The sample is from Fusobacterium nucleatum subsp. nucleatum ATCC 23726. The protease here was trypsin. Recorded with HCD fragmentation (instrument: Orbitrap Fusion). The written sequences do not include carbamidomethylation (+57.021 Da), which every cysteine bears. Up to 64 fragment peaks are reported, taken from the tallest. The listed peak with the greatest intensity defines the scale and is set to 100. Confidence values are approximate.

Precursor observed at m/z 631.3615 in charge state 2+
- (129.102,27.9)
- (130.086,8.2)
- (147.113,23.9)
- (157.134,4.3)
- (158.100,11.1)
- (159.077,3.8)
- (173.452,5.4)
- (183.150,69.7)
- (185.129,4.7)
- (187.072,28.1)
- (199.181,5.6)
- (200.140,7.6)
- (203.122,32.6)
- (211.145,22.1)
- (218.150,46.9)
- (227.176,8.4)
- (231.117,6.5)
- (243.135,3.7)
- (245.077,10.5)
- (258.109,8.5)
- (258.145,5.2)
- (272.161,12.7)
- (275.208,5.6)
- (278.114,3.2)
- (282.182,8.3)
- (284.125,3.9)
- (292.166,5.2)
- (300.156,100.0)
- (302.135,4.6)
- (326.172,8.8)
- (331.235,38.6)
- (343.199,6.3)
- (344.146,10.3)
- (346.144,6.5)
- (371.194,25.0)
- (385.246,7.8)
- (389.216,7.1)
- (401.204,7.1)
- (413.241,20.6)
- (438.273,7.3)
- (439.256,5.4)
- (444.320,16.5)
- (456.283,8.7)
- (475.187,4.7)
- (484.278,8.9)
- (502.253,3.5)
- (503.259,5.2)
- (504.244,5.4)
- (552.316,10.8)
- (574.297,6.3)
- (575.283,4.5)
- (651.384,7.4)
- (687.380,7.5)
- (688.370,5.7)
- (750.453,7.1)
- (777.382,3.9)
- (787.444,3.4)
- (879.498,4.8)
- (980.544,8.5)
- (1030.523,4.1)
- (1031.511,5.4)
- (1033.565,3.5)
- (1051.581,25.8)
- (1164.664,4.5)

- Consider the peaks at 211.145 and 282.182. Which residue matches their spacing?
  The two peaks differ by 71.037; this matches alanine (A), residue mass 71.037.

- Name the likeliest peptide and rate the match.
  PIATEVVNYKK
Probability correct: 99%

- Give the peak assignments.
  - 147.113: y(1)+
- 275.208: y(2)+
- 438.273: y(3)+
- 552.316: y(4)+
- 651.384: y(5)+
- 750.453: y(6)+
- 879.498: y(7)+
- 980.544: y(8)+
- 1051.581: y(9)+
- 1164.664: y(10)+
- 211.145: b(2)+
- 282.182: b(3)+
- 129.102: y(1)-H2O+
- 130.086: y(1)-NH3+
- 1033.565: y(9)-H2O+
- 183.150: a(2)+
- 284.125: int ATE-H2O
- 302.135: int ATE
- 401.204: int ATEV

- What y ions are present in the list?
  y1, y2, y3, y4, y5, y6, y7, y8, y9 and y10.

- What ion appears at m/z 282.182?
  The identity of the m/z 282.182 peak is b(3)+: the first 3 residues (PIA), charge 1+.

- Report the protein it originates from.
  Multifunctional fusion protein (msrB, D5RDT2), residues 420 to 430.

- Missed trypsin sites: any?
  1, namely after K10.